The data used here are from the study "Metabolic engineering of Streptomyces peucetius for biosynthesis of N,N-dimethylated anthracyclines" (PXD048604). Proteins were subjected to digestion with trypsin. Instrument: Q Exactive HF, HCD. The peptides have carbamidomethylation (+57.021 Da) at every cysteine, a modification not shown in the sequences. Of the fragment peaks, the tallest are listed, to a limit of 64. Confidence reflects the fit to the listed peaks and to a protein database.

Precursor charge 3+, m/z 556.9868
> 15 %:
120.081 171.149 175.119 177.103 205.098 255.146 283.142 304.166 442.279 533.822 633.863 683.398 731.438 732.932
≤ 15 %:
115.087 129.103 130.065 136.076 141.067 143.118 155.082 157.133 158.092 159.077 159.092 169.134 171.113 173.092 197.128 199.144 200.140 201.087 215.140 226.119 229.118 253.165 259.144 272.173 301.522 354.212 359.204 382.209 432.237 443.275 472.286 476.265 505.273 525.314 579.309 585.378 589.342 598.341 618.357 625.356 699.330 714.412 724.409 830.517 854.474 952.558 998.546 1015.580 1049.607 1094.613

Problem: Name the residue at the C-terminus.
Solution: Arginine, written R.

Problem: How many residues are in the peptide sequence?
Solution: Peptide length = 15 residues.

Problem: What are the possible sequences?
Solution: GFVVAEPVRELLSPR 0.99

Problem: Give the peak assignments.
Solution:
120.081 → Imm-F
143.118 → int VA-CO
158.092 → y_1-NH3
169.134 → int PV-CO
171.113 → int VA
171.149 → int VV-CO
173.092 → int AE-CO
175.119 → y_1
177.103 → a_2
197.128 → int PV
199.144 → int VV
201.087 → int AE
205.098 → b_2
255.146 → y_2-NH3
272.173 → y_2
304.166 → b_3
359.204 → y_3
472.286 → y_4
525.314 → y_9-NH3^2
533.822 → y_9^2
585.378 → y_5
589.342 → y_10-H2O^2
598.341 → y_10^2
625.356 → y_11-NH3^2
633.863 → y_11^2
683.398 → y_12^2
714.412 → y_6
732.932 → y_13^2
952.558 → y_8-NH3
1049.607 → y_9-NH3